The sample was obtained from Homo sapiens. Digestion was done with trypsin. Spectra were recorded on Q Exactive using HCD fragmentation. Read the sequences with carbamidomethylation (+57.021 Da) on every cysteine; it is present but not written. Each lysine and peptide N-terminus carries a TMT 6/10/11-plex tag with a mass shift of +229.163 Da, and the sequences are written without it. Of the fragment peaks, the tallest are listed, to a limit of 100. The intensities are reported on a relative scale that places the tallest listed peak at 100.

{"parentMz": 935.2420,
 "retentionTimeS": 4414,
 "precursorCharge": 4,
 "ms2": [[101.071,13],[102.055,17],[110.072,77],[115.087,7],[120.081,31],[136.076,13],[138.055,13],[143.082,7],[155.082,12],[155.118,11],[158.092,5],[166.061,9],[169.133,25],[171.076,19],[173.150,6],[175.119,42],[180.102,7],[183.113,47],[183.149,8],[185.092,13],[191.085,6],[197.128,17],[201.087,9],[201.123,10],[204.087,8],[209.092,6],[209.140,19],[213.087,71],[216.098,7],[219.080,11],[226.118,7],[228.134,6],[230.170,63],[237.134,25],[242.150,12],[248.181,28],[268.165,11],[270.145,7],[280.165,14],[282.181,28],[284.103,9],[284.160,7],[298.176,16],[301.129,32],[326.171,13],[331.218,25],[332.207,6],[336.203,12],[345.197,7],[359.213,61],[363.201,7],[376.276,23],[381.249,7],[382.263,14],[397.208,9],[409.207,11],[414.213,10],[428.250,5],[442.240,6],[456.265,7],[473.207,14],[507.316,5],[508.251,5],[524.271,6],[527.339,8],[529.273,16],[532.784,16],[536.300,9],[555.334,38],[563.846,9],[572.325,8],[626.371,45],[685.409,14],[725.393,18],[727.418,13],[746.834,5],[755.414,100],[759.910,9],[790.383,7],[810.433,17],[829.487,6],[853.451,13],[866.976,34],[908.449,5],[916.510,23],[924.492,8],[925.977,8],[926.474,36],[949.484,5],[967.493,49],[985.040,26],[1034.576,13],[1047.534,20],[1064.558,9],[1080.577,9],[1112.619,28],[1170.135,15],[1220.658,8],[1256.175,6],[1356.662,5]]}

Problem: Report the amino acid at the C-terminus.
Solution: The residue is arginine (R).

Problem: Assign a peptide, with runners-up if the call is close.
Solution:
#1 EPVAEPDIM(+15.99)ATN(+0.98)GVVHVITNVLQPPANRPQER | 95%

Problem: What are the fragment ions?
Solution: 101.071 (immonium Q) | 102.055 (immonium E) | 110.072 (immonium H) | 158.092 (y1-NH3) | 169.133 (int PV-CO) | 175.119 (y1) | 185.092 (int PD-CO) | 191.085 (int M(+15.99)A-CO) | 197.128 (int PV) | 201.087 (int AE) | 209.140 (int VH-CO) | 213.087 (int PD) | 216.098 (int TN) | 219.080 (int M(+15.99)A) | 226.118 (int QP) | 230.170 (tag ion) | 237.134 (int VH) | 242.150 (int LQ) | 268.165 (int PVA) | 326.171 (int PDI) | 331.218 (a1) | 336.203 (int VVH) | 359.213 (b1) | 397.208 (int PVAE) | 414.213 (y3-H2O) | 428.250 (int VITN) | 456.265 (b2) | 473.207 (int PDIM(+15.99)) | 524.271 (y9-NH3++) | 527.339 (a3) | 529.273 (y4) | 532.784 (y9++) | 555.334 (b3) | 626.371 (b4) | 727.418 (a5) | 755.414 (b5) | 759.910 (y13++) | 810.433 (y14++) | 866.976 (y15++) | 916.510 (y16++) | 924.492 (y25+++) | 949.484 (b7-H2O) | 967.493 (b7) | 985.040 (y17++) | 1034.576 (y18++) | 1047.534 (y9-NH3) | 1064.558 (y9) | 1080.577 (b8) | 1112.619 (y20++) | 1170.135 (y21++) | 1220.658 (y22++) | 1256.175 (y23++)

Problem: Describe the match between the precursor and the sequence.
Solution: A theoretical m/z of 935.2425 puts the error at -0.5 ppm.

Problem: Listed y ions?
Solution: y1, y4, y9, y13, y14, y15, y16, y17, y18, y20, y21, y22, y23 and y25.

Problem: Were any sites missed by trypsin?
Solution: None were missed.